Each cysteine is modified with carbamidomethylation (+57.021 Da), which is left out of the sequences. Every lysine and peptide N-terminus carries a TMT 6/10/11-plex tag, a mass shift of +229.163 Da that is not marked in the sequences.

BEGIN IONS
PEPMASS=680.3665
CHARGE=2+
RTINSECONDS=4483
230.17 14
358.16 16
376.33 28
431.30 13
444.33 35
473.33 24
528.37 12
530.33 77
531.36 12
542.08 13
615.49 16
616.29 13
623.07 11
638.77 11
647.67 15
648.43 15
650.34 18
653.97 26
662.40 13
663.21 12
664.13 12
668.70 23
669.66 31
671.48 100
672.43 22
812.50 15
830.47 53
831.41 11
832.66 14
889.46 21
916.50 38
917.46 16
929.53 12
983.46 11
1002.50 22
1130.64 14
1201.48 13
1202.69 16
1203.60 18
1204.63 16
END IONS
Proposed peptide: QLGVCEPATR
Match confidence: 0.90
Formula: C54[13C]4H99N16[15N]O18S
Explained intensity: 30%
Measured neutral mass: 1358.718 Da
Stretches of unproven order: V4-E6, P7-R10
Peak annotations:
358.16 → b1 or y6-H2O^2+
444.33 → y4
528.37 → b3
671.48 → parent-H2O^2+
889.46 → y8
916.50 → b6
917.46 → b6 isotope
1002.50 → y9

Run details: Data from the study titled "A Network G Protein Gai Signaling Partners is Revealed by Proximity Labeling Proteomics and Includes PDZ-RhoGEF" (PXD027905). This one is from Homo sapiens. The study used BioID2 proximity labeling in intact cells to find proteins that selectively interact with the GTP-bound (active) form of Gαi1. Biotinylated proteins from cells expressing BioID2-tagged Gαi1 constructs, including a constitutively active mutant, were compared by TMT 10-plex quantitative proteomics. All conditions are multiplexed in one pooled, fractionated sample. The peptides come from proteins digested with trypsin. Fragment spectra were generated by CID and measured on Orbitrap Fusion. The fragment scans are low resolution (about ±0.5 m/z).